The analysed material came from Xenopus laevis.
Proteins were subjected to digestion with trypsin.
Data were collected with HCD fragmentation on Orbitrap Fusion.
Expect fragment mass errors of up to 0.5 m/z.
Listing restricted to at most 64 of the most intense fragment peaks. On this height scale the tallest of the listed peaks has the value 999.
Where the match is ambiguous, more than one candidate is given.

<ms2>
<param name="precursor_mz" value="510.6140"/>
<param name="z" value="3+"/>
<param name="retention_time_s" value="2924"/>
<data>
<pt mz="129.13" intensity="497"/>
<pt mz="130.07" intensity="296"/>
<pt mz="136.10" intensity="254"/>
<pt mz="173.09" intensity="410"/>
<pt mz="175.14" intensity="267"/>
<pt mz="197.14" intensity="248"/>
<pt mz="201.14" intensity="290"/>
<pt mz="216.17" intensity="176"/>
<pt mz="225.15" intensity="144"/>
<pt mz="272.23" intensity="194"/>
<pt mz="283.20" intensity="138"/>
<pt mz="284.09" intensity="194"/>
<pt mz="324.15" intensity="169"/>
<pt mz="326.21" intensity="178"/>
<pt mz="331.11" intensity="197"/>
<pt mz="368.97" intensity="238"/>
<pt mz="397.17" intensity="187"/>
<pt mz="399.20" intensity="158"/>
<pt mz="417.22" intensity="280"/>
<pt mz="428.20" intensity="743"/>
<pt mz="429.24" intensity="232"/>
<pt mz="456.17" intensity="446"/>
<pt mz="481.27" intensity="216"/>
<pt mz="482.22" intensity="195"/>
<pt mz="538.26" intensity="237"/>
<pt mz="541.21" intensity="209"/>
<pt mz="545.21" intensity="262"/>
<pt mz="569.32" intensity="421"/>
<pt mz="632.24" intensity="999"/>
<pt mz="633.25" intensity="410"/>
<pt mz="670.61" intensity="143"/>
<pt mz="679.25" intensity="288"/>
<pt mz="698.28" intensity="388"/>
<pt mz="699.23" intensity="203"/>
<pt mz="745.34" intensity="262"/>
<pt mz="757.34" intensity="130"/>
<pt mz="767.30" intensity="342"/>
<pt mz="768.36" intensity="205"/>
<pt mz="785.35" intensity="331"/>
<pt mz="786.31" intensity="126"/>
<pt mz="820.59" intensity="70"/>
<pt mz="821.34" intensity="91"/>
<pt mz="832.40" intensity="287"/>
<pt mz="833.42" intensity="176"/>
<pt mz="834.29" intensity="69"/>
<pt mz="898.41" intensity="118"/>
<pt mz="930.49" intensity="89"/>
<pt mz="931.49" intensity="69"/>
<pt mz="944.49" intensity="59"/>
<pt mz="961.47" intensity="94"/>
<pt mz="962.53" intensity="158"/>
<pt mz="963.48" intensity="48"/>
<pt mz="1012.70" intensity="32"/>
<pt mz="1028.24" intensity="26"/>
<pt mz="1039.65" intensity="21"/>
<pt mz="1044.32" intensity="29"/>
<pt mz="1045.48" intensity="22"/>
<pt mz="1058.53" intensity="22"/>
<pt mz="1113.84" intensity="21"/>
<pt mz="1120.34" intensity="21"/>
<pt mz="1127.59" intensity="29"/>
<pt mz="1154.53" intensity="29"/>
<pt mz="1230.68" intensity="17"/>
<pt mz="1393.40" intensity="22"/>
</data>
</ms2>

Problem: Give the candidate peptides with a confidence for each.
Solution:
1. RIEGLESLSQLER (prob. 99%)

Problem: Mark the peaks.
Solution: 632.24 y5 | 428.20 a4 | 129.13 a1 | 456.17 b4 | 569.32 b5 | 633.25 y5 iso1 | 698.28 b6 | 767.30 b7-H2O | 785.35 b7 | 832.40 y7 | 417.22 y3 | 175.14 y1 | 745.34 y6 | 545.21 y4 | 538.26 y9^2+ | 481.27 y8^2+ | 768.36 b7-H2O iso1 | 699.23 b6 iso1 | 833.42 y7 iso1 | 399.20 b3 | 786.31 b7 iso1 | 898.41 b8 | 961.47 y8 | 944.49 y8-NH3

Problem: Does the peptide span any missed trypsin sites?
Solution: 1 missed, following R1.

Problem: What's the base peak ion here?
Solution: The peak at m/z 632.24 is y5: the last 5 residues (SQLER), charge 1+.

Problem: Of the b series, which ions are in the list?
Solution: b3, b4, b5, b6, b7 and b8.